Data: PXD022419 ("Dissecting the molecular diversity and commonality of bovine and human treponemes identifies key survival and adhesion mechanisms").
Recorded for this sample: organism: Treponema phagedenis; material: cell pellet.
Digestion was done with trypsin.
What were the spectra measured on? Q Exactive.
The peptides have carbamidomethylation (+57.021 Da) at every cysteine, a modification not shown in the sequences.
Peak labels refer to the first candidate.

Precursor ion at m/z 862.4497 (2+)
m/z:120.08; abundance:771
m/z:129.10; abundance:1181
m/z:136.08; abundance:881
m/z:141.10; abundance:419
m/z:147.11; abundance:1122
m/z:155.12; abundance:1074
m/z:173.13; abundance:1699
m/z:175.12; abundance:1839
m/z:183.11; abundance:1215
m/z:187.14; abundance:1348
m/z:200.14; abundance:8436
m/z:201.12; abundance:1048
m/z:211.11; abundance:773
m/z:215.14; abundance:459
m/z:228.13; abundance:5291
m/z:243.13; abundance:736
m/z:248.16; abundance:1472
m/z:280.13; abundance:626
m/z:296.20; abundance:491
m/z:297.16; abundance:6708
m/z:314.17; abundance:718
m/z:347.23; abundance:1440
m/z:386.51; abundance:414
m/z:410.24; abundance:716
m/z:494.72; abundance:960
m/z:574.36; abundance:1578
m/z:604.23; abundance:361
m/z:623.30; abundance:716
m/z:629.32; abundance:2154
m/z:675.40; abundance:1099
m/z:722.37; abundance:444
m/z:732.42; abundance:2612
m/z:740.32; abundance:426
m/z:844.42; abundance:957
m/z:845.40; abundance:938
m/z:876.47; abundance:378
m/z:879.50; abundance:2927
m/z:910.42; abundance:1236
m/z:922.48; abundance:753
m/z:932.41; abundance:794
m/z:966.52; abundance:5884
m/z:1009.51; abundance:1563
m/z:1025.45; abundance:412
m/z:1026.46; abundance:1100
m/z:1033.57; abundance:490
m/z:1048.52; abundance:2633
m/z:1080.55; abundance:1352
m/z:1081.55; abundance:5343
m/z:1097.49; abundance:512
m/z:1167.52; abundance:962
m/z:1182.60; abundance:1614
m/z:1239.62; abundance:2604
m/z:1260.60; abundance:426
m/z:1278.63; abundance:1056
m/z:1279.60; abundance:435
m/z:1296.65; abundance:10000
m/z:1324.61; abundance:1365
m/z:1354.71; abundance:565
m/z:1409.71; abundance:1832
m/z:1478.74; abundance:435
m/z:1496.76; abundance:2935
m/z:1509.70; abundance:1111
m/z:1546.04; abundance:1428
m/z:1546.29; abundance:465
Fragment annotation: y1 +K at 147.11, y2 +T at 248.16, y3 +V at 347.23, y6 +GGI at 574.36, y7 +T at 675.40, y8 +G at 732.42, y9 +F at 879.50, y10 +S at 966.52, y11 +N[Deamidated] at 1081.55, y12 +T at 1182.60, y13 +G at 1239.62, y14 +G at 1296.65, y15 +I at 1409.71, y16 +S at 1496.76, b2 +NI at 228.13, b9 at 845.40, y1-H2O at 129.10, y14-H2O at 1278.63, y16-H2O at 1478.74, b2-NH3 at 211.11, b3-H2O at 297.16, b4-H2O at 410.24, a2 at 200.14, int IS-CO at 173.13, int IS-H2O at 183.11, int IS at 201.12, immonium F at 120.08
Candidates, best first:
* NISIGGTN[Deamidated]SFGTGGIVTK	high
Modified residues: deamidation on N8
Monoisotopic mass: 1722.8788 Da
Precursor error: +3.5 ppm
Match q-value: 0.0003
Measured neutral mass: 1722.885 Da